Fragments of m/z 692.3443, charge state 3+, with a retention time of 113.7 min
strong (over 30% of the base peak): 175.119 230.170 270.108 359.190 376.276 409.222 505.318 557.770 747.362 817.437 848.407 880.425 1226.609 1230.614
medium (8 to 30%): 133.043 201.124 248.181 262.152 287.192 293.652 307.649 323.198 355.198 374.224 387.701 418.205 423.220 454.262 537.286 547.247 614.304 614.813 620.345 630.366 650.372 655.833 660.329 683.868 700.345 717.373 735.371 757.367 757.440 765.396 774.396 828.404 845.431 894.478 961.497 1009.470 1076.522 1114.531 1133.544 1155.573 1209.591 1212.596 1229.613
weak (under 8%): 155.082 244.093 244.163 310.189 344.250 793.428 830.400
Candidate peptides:
1) [TMT6plex]-RESDGAPGDLTSLENER - 0.99
Molecular formula: C81[13C]4H140N25[15N]O34
Theoretical neutral mass: 2074.0130 Da
Share of listed intensity explained: 54%
Protein: Sorbin and SH3 domain-containing protein 1 (SORBS1, Q9BX66)
Organism: Homo sapiens
Observed mass: 2074.011 Da
Residues the ladder does not order: R1-D4, N15-E16
Peaks accounted for: 155.082 -> internal-PG, 175.119 -> y1, 201.124 -> internal-SL, 230.170 -> intact tag, 244.093 -> internal-EN, 270.108 -> internal-PGD, 359.190 -> b4(2+), 387.701 -> b5(2+), 418.205 -> y3, 423.220 -> b6(2+), 547.247 -> y4, 557.770 -> b9(2+), 655.833 -> b11-H2O(2+), 660.329 -> y5, 700.345 -> b4-NH3, 717.373 -> b4, 747.362 -> y6, 757.367 -> b5-NH3, 774.396 -> b5, 817.437 -> a6, 828.404 -> b6-NH3, 830.400 -> y7-H2O, 845.431 -> b6, 848.407 -> y7, 961.497 -> y8, 1076.522 -> y9, 1114.531 -> b9, 1133.544 -> y10, 1212.596 -> y11-H2O

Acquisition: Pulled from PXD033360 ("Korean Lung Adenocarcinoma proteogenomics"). The sample originates from Homo sapiens. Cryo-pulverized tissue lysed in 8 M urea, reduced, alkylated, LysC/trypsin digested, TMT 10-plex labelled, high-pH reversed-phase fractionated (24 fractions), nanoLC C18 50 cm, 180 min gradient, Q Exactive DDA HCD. Peptides were generated by digestion with trypsin. MS/MS on Q Exactive, fragmentation by HCD.